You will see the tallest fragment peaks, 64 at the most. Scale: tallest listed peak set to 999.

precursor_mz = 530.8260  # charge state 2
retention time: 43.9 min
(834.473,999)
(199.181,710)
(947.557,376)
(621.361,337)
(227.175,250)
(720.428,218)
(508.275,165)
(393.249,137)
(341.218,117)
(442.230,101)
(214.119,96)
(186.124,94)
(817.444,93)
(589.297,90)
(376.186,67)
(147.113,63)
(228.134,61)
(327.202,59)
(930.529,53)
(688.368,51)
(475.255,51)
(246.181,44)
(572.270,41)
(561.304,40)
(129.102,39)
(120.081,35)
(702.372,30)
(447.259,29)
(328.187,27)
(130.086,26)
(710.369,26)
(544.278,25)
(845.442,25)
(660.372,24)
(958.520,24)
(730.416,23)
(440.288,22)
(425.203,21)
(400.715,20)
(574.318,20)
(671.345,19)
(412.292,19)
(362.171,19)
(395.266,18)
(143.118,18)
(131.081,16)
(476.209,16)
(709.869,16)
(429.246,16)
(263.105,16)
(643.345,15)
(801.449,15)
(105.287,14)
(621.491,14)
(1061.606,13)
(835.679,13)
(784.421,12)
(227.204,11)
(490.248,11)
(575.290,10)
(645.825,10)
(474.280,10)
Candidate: ILNVLDFVK [99%]
Mods: none | Chemical formula: C51H85N11O13 | Precursor mass error: +4.3 ppm | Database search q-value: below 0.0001 | Protein's organism: Cellulophaga lytica | Residues whose order the peaks leave open: none
Annotated peaks: 147.113 [y1], 246.181 [y2], 393.249 [y3], 508.275 [y4], 621.361 [y5], 720.428 [y6], 834.473 [y7], 947.557 [y8], 474.280 [y8(2+)], 227.175 [b2], 341.218 [b3], 440.288 [b4], 129.102 [y1-18], 130.086 [y1-17], 817.444 [y7-17], 930.529 [y8-17], 199.181 [a2], 412.292 [a4], 186.124 [int NV-28], 214.119 [int NV], 228.134 [int LN], 263.105 [int DF], 327.202 [int LNV], 328.187 [int VLD], 362.171 [int DFV], 376.186 [int LDF], 442.230 [int NVLD], 475.255 [int VLDF], 120.081 [imm(F)]

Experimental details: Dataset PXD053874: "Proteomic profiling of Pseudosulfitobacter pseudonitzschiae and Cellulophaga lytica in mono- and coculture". The study covers Cellulophaga lytica and Pseudosulfitobacter pseudonitzschiae. Sample details: material: cells from agar colonies; medium: RMAR agar (1.2% agar). The protein sample was treated with trypsin for digestion. The measurements used Orbitrap Exploris 480 as the mass spectrometer and HCD for fragmentation.